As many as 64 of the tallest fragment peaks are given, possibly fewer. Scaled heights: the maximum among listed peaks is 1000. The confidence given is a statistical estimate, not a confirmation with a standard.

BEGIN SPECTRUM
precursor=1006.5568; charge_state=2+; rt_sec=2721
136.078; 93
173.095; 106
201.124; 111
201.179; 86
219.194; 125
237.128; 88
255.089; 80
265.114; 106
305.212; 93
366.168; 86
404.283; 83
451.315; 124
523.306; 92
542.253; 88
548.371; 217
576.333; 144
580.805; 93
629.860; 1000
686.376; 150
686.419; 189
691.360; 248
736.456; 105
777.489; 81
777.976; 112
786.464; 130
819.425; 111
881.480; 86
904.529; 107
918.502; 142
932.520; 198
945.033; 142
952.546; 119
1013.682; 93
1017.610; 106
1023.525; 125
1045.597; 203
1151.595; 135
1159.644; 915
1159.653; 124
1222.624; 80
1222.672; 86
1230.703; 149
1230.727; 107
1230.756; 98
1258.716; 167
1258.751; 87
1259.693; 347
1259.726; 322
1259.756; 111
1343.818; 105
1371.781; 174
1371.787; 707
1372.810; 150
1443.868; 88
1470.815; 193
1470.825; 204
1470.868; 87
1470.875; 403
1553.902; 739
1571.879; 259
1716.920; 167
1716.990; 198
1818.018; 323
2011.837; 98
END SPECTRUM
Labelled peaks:
| m/z | ion |
|---|---|
| 542.253 | y5 |
| 576.333 | b2 +(+304.21)-RD |
| 691.360 | b3 +D |
| 819.425 | b4 +Q |
| 932.520 | b5 +I |
| 1045.597 | b6 +L |
| 1159.644 | b7 +N |
| 1258.716 | b8 +V |
| 629.860 | b8²⁺ |
| 1371.787 | b9 +L |
| 1470.868 | b10 +V |
| 1571.879 | b11 +T |
| 786.464 | b11²⁺ |
| 918.502 | b13²⁺ +YT |
| 1553.902 | b11-H2O |
| 1716.990 | b12-H2O |
| 1818.018 | b13-H2O |
| 945.033 | b14-H2O²⁺ |
| 201.124 | VT internal |
| 366.168 | TYT internal |
| 136.078 | imm Y |
| 305.212 | intact tag |
Candidates, best first:
1. (+304.21)-RDDQILNVLVTYTAS (confident)
PTMs: an iTRAQ 8-plex tag on the N-terminus
Elemental formula: C81[13C]7H146N23[15N]O29
Calculated mass: 2011.0893 Da
Error: +4.9 ppm
Intensity explained: 52%
Neutral mass: 2011.099 Da
Peptide ends: one end was not made by the enzyme

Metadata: The biological source of the sample is Arachis hypogaea. Recorded for this sample: run type: fraction series; material: shell; extract: high-pH reversed-phase peptide fraction; itraq channels: mixed treatment conditions. The digestion used trypsin. Instrument for these spectra: TripleTOF 5600.